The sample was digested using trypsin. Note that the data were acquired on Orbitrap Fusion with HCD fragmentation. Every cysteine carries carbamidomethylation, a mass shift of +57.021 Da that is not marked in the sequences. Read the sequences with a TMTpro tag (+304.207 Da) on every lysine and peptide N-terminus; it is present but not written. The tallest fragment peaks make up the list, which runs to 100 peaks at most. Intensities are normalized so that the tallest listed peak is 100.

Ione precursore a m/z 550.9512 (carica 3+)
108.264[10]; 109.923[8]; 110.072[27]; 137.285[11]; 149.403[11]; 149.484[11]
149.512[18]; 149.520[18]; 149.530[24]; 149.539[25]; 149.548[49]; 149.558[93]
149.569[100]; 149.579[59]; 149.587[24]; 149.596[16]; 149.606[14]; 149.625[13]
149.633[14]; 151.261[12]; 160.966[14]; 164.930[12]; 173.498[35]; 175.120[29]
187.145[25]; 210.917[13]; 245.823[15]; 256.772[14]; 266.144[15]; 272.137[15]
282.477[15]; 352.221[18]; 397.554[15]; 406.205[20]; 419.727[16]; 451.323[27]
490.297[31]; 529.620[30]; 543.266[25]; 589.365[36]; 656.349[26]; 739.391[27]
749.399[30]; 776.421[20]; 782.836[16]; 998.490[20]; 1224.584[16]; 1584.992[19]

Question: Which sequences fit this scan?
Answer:
- GQVCVM(ox)IHSGSR (0.99)

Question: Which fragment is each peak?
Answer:
* 589.365 = b3
* 490.297 = b2
* 749.399 = b4
* 529.620 = precursor-CH4SO+++
* 175.120 = y1
* 110.072 = immonium H
* 739.391 = y7-CH4SO
* 656.349 = y6
* 543.266 = y5
* 406.205 = y4
* 998.490 = y9-CH4SO
* 272.137 = y5++

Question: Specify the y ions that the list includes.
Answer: y1, y4, y5 and y6.